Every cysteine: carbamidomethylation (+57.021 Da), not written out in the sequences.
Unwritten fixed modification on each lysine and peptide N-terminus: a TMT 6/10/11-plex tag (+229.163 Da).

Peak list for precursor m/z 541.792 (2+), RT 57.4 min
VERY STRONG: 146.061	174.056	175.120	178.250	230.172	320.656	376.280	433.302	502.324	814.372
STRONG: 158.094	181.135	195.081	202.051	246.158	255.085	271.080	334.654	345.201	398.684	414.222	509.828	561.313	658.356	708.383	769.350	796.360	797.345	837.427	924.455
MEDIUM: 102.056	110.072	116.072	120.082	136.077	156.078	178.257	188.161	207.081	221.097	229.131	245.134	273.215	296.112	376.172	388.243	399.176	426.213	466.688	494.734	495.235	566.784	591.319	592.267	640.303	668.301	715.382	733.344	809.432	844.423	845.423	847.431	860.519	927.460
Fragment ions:
175.120 y1+
246.158 y2+
561.313 b3+
708.383 b4+
837.427 b5+
158.094 y1-NH3+
229.131 y2-NH3+
809.432 a5+
102.056 immonium E
120.082 immonium F
230.172 whole tag
Potential peptides:
1) TTEFEAR, 0.90
Mods: only the fixed ones
Molecular formula: C44[13C]4H76N11[15N]O16
Share of listed intensity explained: 22%
From protein: Diguanylate cyclase and metal dependent phosphohydrolase (Dhaf_2264, B8FST4)
Order not shown by the fragments: T1-E3

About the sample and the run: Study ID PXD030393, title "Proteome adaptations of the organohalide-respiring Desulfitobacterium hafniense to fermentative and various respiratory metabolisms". The biological source of the sample is Desulfitobacterium hafniense DCB-2. Recorded for this sample: strain: DCB-2; material: cells; extract: OFF-Gel peptide fraction; fraction: 01. Protease used: trypsin. Mass spectrometer Orbitrap Fusion Lumos, fragmentation HCD.